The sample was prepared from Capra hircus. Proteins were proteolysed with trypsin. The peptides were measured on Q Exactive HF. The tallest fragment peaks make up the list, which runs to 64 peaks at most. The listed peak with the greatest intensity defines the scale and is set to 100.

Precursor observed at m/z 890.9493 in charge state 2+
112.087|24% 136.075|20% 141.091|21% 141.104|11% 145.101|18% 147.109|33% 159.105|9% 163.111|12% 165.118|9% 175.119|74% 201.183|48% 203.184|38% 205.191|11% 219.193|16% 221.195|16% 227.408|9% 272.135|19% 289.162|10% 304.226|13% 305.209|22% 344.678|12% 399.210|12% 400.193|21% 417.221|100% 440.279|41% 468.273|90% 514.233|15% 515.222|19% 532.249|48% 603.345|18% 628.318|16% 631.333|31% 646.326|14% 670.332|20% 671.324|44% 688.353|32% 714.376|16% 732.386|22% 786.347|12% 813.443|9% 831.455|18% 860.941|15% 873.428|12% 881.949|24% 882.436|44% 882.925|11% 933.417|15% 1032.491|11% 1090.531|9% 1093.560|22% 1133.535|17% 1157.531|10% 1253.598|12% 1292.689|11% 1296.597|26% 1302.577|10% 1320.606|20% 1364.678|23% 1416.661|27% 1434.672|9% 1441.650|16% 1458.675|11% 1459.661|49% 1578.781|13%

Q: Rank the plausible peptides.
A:
  (+304.21)-YYTVFDRDQNR, probability 99%

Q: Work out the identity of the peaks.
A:
  112.09 imm R-NH3
  136.08 imm Y
  175.12 y1+
  272.14 y2-NH3+
  289.16 y2+
  344.68 y5++
  399.21 y3-H2O+
  400.19 y3-NH3+
  417.22 y3+
  440.28 a1+
  468.27 b1+
  514.23 y4-H2O+
  515.22 y4-NH3+
  532.25 y4+
  603.35 a2+
  631.33 b2+
  670.33 y5-H2O+
  671.32 y5-NH3+
  688.35 y5+
  714.38 b3-H2O+
  732.39 b3+
  786.35 y6-NH3+
  813.44 b4-H2O+
  831.46 b4+
  881.95 parent-H2O++
  882.44 parent-NH3++
  933.42 y7-NH3+
  1032.49 y8-NH3+
  1093.56 b6+
  1133.54 y9-NH3+
  1296.60 y10-NH3+
  1364.68 b8+

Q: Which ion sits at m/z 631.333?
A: The ion observed at m/z 631.333 is b2+. It represents the first 2 residues (YY), charge 1+.

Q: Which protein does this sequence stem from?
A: Cathepsin D (A0A8C2PAX4), residues 356 to 366; number of other genes with the same peptide: 3.

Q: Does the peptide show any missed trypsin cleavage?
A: Missed sites: 1, after R7.